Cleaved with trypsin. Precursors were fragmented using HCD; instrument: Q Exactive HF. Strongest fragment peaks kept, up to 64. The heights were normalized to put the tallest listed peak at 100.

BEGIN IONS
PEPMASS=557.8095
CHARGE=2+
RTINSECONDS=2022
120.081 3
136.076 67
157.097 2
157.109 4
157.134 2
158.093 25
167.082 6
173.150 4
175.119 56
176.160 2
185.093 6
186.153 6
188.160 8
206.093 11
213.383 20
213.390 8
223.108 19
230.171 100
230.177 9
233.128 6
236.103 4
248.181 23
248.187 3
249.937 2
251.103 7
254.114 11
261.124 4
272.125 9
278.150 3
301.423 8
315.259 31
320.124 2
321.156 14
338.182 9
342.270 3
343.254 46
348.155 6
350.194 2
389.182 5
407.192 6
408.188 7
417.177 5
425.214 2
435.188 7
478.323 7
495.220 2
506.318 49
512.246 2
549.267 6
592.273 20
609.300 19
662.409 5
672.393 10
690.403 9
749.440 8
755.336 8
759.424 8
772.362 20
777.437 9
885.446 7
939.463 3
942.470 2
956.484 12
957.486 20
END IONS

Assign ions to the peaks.
175.12 y1 +R | 338.18 y2 +Y | 425.21 y3 +S | 512.25 y4 +S | 609.30 y5 +P | 772.36 y6 +Y | 343.25 b1 +[TMT6plex]-I | 506.32 b2 +Y | 690.40 b4 +PS | 777.44 b5 +S | 157.11 y1-H2O | 158.09 y1-NH3 | 321.16 y2-NH3 | 408.19 y3-NH3 | 495.22 y4-NH3 | 592.27 y5-NH3 | 755.34 y6-NH3 | 672.39 b4-H2O | 759.42 b5-H2O | 315.26 a1 | 478.32 a2 | 662.41 a4 | 749.44 a5 | 157.10 internal PS-CO | 167.08 internal PS-H2O | 185.09 internal PS | 223.11 internal SY-CO | 233.13 internal YP-CO | 251.10 internal SY | 254.11 internal PSS-H2O | 261.12 internal YP | 272.13 internal PSS | 348.16 internal YPS | 435.19 internal YPSS | 136.08 Y immonium | 230.17 tag ion

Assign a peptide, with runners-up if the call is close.
[TMT6plex]-IYPSSYR
ID confidence: firm, 99%

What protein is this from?
1-phosphatidylinositol 4,5-bisphosphate phosphodiesterase eta-2 (Plch2, A2AP18), residues 762 to 768.

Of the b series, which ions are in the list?
b1, b2, b4 and b5.

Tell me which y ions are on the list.
y1, y2, y3, y4, y5 and y6.

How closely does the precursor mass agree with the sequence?
The error is +2.1 ppm relative to the theoretical m/z of 557.8084.